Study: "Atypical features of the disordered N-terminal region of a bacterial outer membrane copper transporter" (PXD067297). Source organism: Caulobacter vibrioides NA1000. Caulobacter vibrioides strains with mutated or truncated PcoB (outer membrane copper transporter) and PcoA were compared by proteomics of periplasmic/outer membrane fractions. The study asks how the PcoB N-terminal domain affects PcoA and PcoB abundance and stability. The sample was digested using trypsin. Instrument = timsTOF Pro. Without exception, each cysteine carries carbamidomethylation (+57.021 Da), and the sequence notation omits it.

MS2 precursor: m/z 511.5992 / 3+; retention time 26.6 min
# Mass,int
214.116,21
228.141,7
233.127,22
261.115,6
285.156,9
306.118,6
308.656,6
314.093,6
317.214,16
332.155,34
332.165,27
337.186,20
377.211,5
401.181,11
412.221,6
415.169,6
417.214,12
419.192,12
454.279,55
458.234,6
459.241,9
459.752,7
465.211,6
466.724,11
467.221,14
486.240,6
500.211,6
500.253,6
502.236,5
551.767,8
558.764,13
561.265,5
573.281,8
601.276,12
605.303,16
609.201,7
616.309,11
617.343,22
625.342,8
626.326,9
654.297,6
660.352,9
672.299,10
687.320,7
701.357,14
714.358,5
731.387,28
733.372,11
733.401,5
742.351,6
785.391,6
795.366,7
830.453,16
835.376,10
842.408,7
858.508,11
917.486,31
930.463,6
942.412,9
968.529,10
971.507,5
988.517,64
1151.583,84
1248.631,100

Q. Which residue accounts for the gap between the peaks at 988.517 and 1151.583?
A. Difference 163.066, in line with tyrosine (Y) (residue mass 163.063).

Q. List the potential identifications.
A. VNAPYASLNYHVGK
Assignment confidence: 99%
Other possibilities: nothing close

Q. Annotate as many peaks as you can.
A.
830.453,y7
917.486,y8
459.241,y8²⁺
988.517,y9
1151.583,y10
1248.631,y11
660.352,y12²⁺
214.116,b2
285.156,b3
616.309,b6
930.463,b9
971.507,y9-NH3
419.192,int(PYAS)

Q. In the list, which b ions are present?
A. b2, b3, b6 and b9.